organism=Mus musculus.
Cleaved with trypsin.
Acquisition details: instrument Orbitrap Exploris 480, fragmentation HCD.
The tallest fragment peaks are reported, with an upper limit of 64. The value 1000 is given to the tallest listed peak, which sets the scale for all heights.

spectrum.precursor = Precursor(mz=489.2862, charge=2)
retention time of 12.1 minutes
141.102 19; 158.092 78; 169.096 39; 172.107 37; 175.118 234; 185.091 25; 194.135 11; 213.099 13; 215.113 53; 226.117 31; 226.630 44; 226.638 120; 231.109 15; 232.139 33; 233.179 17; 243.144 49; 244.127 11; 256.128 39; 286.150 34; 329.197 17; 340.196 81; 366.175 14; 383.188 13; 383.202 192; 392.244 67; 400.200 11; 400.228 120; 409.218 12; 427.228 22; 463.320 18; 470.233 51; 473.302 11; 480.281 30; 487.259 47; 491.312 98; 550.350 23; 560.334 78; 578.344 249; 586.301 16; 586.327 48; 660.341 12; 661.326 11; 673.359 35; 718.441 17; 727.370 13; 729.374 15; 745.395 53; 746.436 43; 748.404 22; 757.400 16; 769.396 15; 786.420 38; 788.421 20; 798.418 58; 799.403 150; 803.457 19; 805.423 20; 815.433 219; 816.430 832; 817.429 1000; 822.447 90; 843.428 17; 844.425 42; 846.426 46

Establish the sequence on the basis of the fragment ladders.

A neutral mass of 976.558 Da follows from the precursor at m/z 489.2862 with charge 2+.

y series read C-terminus first; origin at water plus a proton (19.018):
y1 175.118: +156.100 = R
y2 232.139: +57.021 = G
y4 400.228: +168.089 = a mass that would fit A + P
y5 487.259: +87.031 = S
y6 586.327: +99.068 = V
Beyond the last y ion, up to the whole peptide (MH+): 391.24 = S with the terminal +304.21

From a start of one proton (1.007), the b ions read from the N-terminal end:
b1 392.244: +391.237 = S with the terminal +304.21
b2 491.312: +99.068 = V
b3 578.344: +87.032 = S
b5 746.436: +168.092 = a mass that would fit A + P
b6 803.457: +57.021 = G
Mass difference, last b ion to MH+ minus H2O: 156.10 = R

That gives (+304.21)-SVS[gap 168.092]GR; these steps do not settle the rest.

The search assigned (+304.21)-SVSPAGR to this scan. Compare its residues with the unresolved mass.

- PA: calculated 168.090, observed 168.092
Calculated mass 976.563 Da; observed 976.558 Da.

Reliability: 99%
What each peak is: y1-NH3 158.09 | y1 175.12 | y2-NH3 215.11 | int(PAG) 226.12 | y2 232.14 | int(SPA) 256.13 | y3-NH3 286.15 | y4-NH3 383.20 | b1 392.24 | y4 400.23 | a2 463.32 | y5-NH3 470.23 | b2-H2O 473.30 | precursor-H2O++ 480.28 | y5 487.26 | b2 491.31 | a3 550.35 | b3-H2O 560.33 | b3 578.34 | y6 586.33 | a5 718.44 | b5 746.44 | b6 803.46